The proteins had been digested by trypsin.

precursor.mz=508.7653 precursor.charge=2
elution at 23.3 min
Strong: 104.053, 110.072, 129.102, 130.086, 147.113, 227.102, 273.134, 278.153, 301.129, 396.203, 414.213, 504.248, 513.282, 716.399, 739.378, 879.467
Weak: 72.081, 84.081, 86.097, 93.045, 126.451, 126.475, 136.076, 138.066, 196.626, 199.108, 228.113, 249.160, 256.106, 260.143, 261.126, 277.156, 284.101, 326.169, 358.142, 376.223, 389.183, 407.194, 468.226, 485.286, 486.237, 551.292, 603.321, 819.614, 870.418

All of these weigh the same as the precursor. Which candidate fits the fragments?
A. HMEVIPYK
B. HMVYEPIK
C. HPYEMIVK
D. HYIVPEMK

D = HYIVPEMK.

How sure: 0.99
Peak annotations:
- y1, 147.113
- y2, 278.153
- y3, 407.194
- y4, 504.248
- y5, 603.321
- y6, 716.399
- y7, 879.467
- b2, 301.129
- b3, 414.213
- b4, 513.282
- b6, 739.378
- b7, 870.418
- y1-H2O, 129.102
- y1-NH3, 130.086
- y2-H2O, 260.143
- y2-NH3, 261.126
- y3-H2O, 389.183
- y4-H2O, 486.237
- b3-H2O, 396.203
- a2, 273.134
- a4, 485.286
- int. PE-CO, 199.108
- int. PE, 227.102
- int. YI-CO, 249.160
- int. YI, 277.156
- int. VPE, 326.169
- int. PEM, 358.142
- int. YIV, 376.223
- imm(V), 72.081
- imm(K-NH3), 84.081
- imm(L/I), 86.097
- imm(M), 104.053
- imm(H), 110.072
- imm(Y), 136.076